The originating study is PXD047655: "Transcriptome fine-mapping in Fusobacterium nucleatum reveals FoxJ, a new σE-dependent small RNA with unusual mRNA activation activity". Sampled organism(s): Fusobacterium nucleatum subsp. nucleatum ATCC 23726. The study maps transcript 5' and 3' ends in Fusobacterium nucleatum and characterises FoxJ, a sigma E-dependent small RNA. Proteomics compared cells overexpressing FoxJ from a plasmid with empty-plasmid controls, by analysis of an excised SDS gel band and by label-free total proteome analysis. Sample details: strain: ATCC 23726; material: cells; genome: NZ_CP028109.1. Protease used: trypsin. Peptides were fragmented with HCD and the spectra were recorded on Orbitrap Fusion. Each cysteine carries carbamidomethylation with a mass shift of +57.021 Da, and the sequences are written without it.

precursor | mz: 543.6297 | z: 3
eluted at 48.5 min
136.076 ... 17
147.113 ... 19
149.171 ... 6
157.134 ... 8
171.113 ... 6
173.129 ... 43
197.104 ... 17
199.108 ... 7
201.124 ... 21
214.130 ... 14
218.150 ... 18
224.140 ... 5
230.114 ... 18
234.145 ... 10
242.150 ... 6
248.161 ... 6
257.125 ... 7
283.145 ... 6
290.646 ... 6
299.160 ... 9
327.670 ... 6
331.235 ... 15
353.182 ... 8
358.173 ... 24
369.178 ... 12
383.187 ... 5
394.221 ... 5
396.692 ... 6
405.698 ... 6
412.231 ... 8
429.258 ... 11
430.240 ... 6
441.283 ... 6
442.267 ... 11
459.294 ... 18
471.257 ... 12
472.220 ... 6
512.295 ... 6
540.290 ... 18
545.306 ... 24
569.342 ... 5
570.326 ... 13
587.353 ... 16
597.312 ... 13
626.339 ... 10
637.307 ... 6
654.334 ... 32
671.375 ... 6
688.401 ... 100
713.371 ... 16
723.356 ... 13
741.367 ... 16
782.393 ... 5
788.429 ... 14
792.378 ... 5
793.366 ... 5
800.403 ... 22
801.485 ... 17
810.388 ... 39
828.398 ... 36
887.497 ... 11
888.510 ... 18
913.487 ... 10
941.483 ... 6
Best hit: GRPTQGGSSITQQLAK
Confidence: near certain
Other possibilities: n/a
Molecular formula: C67H117N23O24; Monoisotopic mass: 1627.8642 Da; Mass error: +1.9 ppm; Share of listed intensity explained: 75%; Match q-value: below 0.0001; Measured neutral mass: 1627.867 Da
Fragment matches: 147.113 [y1], 171.113 [internal-PT-CO], 197.104 [b2-NH3], 199.108 [internal-PT], 201.124 [y2-NH3], 214.130 [b2], 218.150 [y2], 230.114 [internal-TQ], 242.150 [internal-QL], 257.125 [internal-QQ], 290.646 [b6-NH3^2], 299.160 [b6^2], 327.670 [b7^2], 331.235 [y3], 358.173 [internal-TQQ], 394.221 [b4-H2O], 405.698 [b9-H2O^2], 412.231 [b4], 441.283 [y4-H2O], 442.267 [y4-NH3], 459.294 [y4], 471.257 [internal-ITQQ], 512.295 [a5], 540.290 [b5], 570.326 [y5-NH3], 587.353 [y5], 597.312 [b6], 626.339 [a7], 637.307 [b7-NH3], 654.334 [b7], 671.375 [y6-NH3], 688.401 [y6], 713.371 [a8], 723.356 [b8-H2O], 741.367 [b8], 800.403 [a9], 801.485 [y7], 810.388 [b9-H2O], 828.398 [b9], 888.510 [y8], 913.487 [a10], 941.483 [b10]